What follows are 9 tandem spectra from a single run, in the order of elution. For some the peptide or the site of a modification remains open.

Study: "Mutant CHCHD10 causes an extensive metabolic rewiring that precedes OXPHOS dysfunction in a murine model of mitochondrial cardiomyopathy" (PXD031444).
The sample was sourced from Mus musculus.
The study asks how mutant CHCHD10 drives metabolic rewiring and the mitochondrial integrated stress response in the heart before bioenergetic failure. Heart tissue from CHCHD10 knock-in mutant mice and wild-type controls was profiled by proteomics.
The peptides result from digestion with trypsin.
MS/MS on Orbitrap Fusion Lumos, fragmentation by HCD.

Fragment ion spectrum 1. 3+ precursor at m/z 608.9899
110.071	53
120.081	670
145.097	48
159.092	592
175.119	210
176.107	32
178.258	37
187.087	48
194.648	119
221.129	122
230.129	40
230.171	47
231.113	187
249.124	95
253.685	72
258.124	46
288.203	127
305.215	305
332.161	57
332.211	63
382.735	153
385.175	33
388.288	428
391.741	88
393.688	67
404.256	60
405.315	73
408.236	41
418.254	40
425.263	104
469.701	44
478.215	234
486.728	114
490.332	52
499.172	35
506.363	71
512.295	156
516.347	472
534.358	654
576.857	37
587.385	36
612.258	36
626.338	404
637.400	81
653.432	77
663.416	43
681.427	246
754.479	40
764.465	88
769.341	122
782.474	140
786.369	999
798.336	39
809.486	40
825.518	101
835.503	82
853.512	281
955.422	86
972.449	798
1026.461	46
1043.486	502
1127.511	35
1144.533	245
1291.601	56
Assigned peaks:
| m/z | ion |
|---|---|
| 175.119 | y1 +R |
| 288.203 | y2 +L |
| 425.263 | y3 +H |
| 512.295 | y4 +S |
| 626.338 | y5 +N |
| 786.369 | y6 +C(+57.02) |
| 393.688 | y6++ |
| 972.449 | y7 +W |
| 486.728 | y7++ |
| 1043.486 | y8 +A |
| 1144.533 | y9 +T |
| 1291.601 | y10 +F |
| 534.358 | b2 +K(+304.21)T |
| 681.427 | b3 +F |
| 782.474 | b4 +T |
| 391.741 | b4++ |
| 853.512 | b5 +A |
| 408.236 | y3-NH3 |
| 769.341 | y6-NH3 |
| 385.175 | y6-NH3++ |
| 955.422 | y7-NH3 |
| 478.215 | y7-NH3++ |
| 1026.461 | y8-NH3 |
| 1127.511 | y9-NH3 |
| 516.347 | b2-H2O |
| 663.416 | b3-H2O |
| 332.211 | b3-H2O++ |
| 764.465 | b4-H2O |
| 382.735 | b4-H2O++ |
| 835.503 | b5-H2O |
| 418.254 | b5-H2O++ |
| 405.315 | a1 |
| 506.363 | a2 |
| 653.432 | a3 |
| 754.479 | a4 |
| 825.518 | a5 |
| 221.129 | int(TF-CO) |
| 230.129 | int(AW-CO) |
| 231.113 | int(TF-H2O) |
| 249.124 | int(TF) |
| 258.124 | int(AW) |
| 499.172 | int(C(+57.02)NSH) |
| 110.071 | imm. H |
| 120.081 | imm. F |
| 159.092 | imm. W |
| 305.215 | cleaved tag |
Putative peptide: K(+304.21)TFTAWC(+57.02)NSHLR
Estimated confidence: good, 90%
Runners-up: (+304.21)-KTFTAWC(+57.02)NSHLR (speculative, 5%)
Too few site-determining ions to place the modification firmly.
Chemical formula: C75[13C]7H126N22[15N]2O21S
Bond coverage: 10 of 11
Neutral mass: 1823.948 Da
Residues whose order the peaks leave open: K1-T2

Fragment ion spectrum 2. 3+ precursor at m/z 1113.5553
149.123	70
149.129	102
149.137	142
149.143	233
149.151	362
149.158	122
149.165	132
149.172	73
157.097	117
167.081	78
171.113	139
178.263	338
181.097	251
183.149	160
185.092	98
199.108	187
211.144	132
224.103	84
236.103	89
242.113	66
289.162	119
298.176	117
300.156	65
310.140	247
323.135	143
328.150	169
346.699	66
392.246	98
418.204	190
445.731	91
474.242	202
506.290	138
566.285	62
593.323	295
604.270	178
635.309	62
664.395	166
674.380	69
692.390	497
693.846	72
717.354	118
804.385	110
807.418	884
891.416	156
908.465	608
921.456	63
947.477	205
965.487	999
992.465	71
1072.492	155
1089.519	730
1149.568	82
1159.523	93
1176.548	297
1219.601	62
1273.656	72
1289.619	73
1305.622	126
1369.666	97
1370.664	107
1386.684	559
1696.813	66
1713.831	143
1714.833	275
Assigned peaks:
| m/z | ion |
|---|---|
| 289.162 | y2 +RN |
| 418.204 | y3 +E |
| 604.270 | y5 +GE |
| 717.354 | y6 +L |
| 804.385 | y7 +S |
| 891.416 | y8 +S |
| 992.465 | y9 +T |
| 1089.519 | y10 +P |
| 1176.548 | y11 +S |
| 1386.684 | y13 +PL |
| 693.846 | y13++ |
| 1713.831 | y16 +PTE |
| 392.246 | b1 +(+304.21)-S |
| 506.290 | b2 +N |
| 593.323 | b3 +S |
| 692.390 | b4 +V |
| 807.418 | b5 +D |
| 908.465 | b6 +T |
| 965.487 | b7 +G |
| 1149.568 | b9 +PS |
| 1072.492 | y10-NH3 |
| 1159.523 | y11-NH3 |
| 1369.666 | y13-NH3 |
| 1696.813 | y16-NH3 |
| 674.380 | b4-H2O |
| 947.477 | b7-H2O |
| 1305.622 | b11-H2O |
| 664.395 | a4 |
| 157.097 | int(PS-CO) |
| 167.081 | int(PS-H2O) |
| 171.113 | int(LG) |
| 181.097 | int(TP-H2O) |
| 183.149 | int(PL-CO) |
| 185.092 | int(PS) |
| 199.108 | int(TP) |
| 211.144 | int(PL) |
| 224.103 | int(GPS-H2O) |
| 242.113 | int(GPS) |
| 298.176 | int(PLS) |
| 300.156 | int(TPT) |
| 310.140 | int(PTE-H2O) |
| 328.150 | int(PTE) |
| 1370.664 | y13-NH3 M+1 |
| 1714.833 | y16 M+1 |
Putative peptide: (+304.21)-SNSVDTGPSSSLSTPTEPLSPTSSLGEERN picked at isotope +1
Estimated confidence: good, 90%
Chemical formula: C131[13C]7H226N36[15N]2O57
Bond coverage: 19 of 29
Neutral mass: 3337.644 Da (M+1 peak)
Residues whose order the peaks leave open: P8-S9, S10-T14, P15-E17, P18-L19, G26-E27, R29-N30

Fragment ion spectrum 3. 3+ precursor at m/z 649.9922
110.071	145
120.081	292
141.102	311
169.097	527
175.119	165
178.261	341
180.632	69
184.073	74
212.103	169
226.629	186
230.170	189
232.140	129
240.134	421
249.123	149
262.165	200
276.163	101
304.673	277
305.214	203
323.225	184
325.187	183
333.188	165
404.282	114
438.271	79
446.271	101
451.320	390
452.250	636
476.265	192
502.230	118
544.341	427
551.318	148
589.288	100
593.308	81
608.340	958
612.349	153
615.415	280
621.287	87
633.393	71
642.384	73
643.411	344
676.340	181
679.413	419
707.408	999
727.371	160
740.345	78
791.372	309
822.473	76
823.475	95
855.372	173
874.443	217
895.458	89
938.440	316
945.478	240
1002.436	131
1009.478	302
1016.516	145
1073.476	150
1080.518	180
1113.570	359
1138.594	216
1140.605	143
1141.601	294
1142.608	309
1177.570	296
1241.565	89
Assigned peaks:
| m/z | ion |
|---|---|
| 175.119 | y1 +R |
| 232.140 | y2 +G |
| 333.188 | y3 +T |
| 446.271 | y4 +L |
| 740.345 | y6 +MM(+31.99) |
| 855.372 | y7 +D |
| 1002.436 | y8 +F |
| 1073.476 | y9 +A |
| 1241.565 | y11 +PA |
| 621.287 | y11++ |
| 452.250 | b1 +(+304.21)-M(+15.99) |
| 551.318 | b2 +V |
| 608.340 | b3 +G |
| 707.408 | b4 +V |
| 544.341 | b3-CH4SO |
| 643.411 | b4-CH4SO |
| 679.413 | a4 |
| 240.134 | int(PAA) |
| 325.187 | int(GVPA) |
| 502.230 | int(PAAFD) |
| 120.081 | imm. F |
| 305.214 | cleaved tag |
Putative peptide: (+304.21)-M(+15.99)VGVPAAFDMM(+31.99)LTGR
Estimated confidence: tentative, 50%
Runners-up: (+304.21)-M(+15.99)VGVPAAFDM(+31.99)MLTGR (tentative, 40%)
Too few site-determining ions to place the modification firmly.
Neutral mass: 1946.955 Da

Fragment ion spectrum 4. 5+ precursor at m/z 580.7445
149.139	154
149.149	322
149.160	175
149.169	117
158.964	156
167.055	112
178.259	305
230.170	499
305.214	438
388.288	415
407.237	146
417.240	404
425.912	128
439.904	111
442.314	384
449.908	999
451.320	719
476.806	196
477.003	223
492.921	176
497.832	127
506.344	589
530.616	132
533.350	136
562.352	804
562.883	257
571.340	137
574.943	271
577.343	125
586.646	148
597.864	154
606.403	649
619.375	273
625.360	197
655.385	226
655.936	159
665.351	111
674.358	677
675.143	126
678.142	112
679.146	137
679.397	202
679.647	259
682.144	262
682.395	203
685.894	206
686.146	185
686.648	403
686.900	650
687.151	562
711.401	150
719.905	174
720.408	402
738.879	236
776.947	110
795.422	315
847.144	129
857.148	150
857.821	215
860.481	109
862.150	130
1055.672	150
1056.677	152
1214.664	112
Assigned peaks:
| m/z | ion |
|---|---|
| 451.320 | y1 +K(+304.21) |
| 442.314 | y2++ +K(+304.21) |
| 506.344 | y3++ +Q |
| 562.883 | y4++ +L |
| 606.403 | y5++ +S |
| 655.936 | y6++ +V |
| 476.806 | b3++ +(+304.21)-SK(+304.21)Q |
| 533.350 | b4++ +L |
| 674.358 | b6++ +ED(+37.95) |
| 738.879 | b7++ +E |
| 795.422 | b8++ +L |
| 497.832 | y3-NH3++ |
| 665.351 | b6-H2O++ |
| 577.343 | precursor-NH3^5 |
| 305.214 | cleaved tag |
Putative peptide: (+304.21)-SK(+304.21)QLEDELVSLQK(+304.21)K(+304.21) with a calcium ion in place of two protons (+37.947 Da); the site is not settled
Estimated confidence: good, 90%
Neutral mass: 2898.686 Da

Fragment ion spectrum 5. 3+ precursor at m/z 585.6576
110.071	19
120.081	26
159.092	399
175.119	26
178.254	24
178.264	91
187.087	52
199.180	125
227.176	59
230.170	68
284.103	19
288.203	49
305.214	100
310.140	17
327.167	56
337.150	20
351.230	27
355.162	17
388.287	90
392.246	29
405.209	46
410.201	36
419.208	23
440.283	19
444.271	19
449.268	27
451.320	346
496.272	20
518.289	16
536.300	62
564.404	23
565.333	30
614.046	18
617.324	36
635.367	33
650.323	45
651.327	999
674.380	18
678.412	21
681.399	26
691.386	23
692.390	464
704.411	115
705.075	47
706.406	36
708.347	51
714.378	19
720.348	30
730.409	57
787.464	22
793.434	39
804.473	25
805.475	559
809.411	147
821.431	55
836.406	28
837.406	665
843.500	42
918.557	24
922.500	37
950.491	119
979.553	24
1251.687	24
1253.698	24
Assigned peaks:
| m/z | ion |
|---|---|
| 451.320 | y1 +K(+304.21) |
| 692.390 | y4 +N(-17.03)GS |
| 805.475 | y5 +L |
| 918.557 | y6 +I |
| 392.246 | b1 +(+304.21)-S |
| 449.268 | b2 +G |
| 536.300 | b3 +S |
| 651.327 | b4 +D |
| 837.406 | b5 +W |
| 950.491 | b6 +I |
| 674.380 | y4-H2O |
| 787.464 | y5-H2O |
| 518.289 | b3-H2O |
| 809.411 | a5 |
| 922.500 | a6 |
| 199.180 | int(IL-CO) |
| 227.176 | int(IL) |
| 355.162 | int(LN(-17.03)GS) |
| 159.092 | imm. W |
| 305.214 | cleaved tag |
Putative peptide: (+304.21)-SGSDWILN(-17.03)GSK(+304.21)
Estimated confidence: fair, 70%
Neutral mass: 1753.951 Da

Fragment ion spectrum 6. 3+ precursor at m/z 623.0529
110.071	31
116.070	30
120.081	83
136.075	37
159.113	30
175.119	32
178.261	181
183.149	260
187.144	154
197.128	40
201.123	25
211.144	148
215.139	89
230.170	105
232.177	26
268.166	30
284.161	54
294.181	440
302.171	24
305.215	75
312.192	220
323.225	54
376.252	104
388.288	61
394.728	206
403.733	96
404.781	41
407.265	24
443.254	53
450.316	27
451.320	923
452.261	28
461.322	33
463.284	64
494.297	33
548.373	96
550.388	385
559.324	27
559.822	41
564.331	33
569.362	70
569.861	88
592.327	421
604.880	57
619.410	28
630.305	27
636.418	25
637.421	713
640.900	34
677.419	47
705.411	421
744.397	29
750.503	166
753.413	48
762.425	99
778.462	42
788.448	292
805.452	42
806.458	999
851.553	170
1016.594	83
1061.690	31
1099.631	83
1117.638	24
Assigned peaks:
| m/z | ion |
|---|---|
| 451.320 | y1 +K(+304.21) |
| 550.388 | y2 +V |
| 637.421 | y3 +S |
| 750.503 | y4 +I |
| 851.553 | y5 +T |
| 1061.690 | y7 +PI |
| 376.252 | b1 +(+304.21)-A |
| 463.284 | b2 +S |
| 592.327 | b3 +E |
| 705.411 | b4 +I |
| 806.458 | b5 +T |
| 1016.594 | b7 +PI |
| 1117.638 | b8 +T |
| 619.410 | y3-H2O |
| 788.448 | b5-H2O |
| 1099.631 | b8-H2O |
| 564.331 | a3 |
| 677.419 | a4 |
| 778.462 | a5 |
| 183.149 | int(PI-CO) |
| 187.144 | int(IT-CO) |
| 197.128 | int(IT-H2O) |
| 201.123 | int(IS) |
| 211.144 | int(PI) |
| 215.139 | int(IT) |
| 284.161 | int(TIS-H2O) |
| 294.181 | int(ITP-H2O) |
| 302.171 | int(TIS) |
| 312.192 | int(ITP) |
| 305.215 | cleaved tag |
Putative peptide: (+304.21)-ASEITPITISVK(+304.21)
Estimated confidence: firm, 99%
Chemical formula: C72[13C]14H149N15[15N]4O25
Bond coverage: 10 of 11
Neutral mass: 1866.137 Da
Specificity: one end was not made by the enzyme
Residues whose order the peaks leave open: P6-I7

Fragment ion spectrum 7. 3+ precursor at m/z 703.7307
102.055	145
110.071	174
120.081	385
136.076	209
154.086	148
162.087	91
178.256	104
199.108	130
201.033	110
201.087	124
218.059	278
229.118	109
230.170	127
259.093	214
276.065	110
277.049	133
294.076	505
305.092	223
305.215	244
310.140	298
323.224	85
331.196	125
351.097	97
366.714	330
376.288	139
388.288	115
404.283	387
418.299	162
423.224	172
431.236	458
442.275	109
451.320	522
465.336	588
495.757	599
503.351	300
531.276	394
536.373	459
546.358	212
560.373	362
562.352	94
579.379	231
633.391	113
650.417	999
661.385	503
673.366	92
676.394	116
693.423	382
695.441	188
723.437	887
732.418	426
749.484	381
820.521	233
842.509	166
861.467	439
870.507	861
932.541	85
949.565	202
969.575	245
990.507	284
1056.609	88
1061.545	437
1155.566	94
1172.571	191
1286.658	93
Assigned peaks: -
Putative peptide: no reliable match
Neutral mass: 2108.170 Da

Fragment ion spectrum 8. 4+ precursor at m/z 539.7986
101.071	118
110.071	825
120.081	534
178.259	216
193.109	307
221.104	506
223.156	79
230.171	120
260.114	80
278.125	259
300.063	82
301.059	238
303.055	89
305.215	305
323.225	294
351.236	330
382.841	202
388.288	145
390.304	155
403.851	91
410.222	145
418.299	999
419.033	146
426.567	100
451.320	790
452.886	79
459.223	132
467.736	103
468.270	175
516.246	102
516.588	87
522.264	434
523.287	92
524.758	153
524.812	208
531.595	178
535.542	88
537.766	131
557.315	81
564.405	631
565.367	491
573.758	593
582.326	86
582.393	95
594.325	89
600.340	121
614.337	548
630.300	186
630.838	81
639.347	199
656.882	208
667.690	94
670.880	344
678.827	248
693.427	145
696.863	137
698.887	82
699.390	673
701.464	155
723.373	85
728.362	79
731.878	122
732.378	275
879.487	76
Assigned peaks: -
Putative peptide: no peptide assigned
Neutral mass: 2155.165 Da

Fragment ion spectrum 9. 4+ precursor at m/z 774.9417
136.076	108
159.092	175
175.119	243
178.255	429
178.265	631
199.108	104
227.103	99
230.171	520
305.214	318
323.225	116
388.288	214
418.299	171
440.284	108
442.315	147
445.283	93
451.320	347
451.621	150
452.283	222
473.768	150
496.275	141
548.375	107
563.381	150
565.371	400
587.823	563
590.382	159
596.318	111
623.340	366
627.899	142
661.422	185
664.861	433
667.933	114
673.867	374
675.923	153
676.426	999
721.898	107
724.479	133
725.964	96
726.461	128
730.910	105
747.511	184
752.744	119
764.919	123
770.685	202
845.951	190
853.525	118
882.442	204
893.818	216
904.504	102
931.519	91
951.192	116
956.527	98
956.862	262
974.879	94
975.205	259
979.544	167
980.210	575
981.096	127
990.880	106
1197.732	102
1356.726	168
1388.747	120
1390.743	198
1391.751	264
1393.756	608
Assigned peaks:
| m/z | ion |
|---|---|
| 175.119 | y1 +R |
| 596.318 | y8++ |
| 893.818 | y19+++ |
| 418.299 | b1 +(+304.21)-L |
| 590.382 | b3 +AT |
| 661.422 | b4 +A |
| 667.933 | b7++ +LQK(+304.21) |
| 724.479 | b8++ +L |
| 853.525 | b10++ +EE |
| 974.879 | b19+++ |
| 770.685 | precursor-NH3++++ |
| 305.214 | cleaved tag |
| 975.205 | b19+++ M+1 |
Putative peptide: (+304.21)-LATALQK(+304.21)LEEAEK(+304.21)AAD(-18.01)ESER
Estimated confidence: speculative, 15%
Runners-up: (+304.21)-LATALQK(+304.21)LEEAEK(+304.21)AADES(-18.01)ER (speculative, 5%); (+304.21)-LATALQK(+304.21)LEEAEK(+304.21)AADE(-18.01)SER (speculative, 5%); (+304.21)-LATALQK(+304.21)LEEAEK(+304.21)AADESE(-18.01)R (speculative, 5%)
Too few site-determining ions to place the modification firmly.
Neutral mass: 3095.738 Da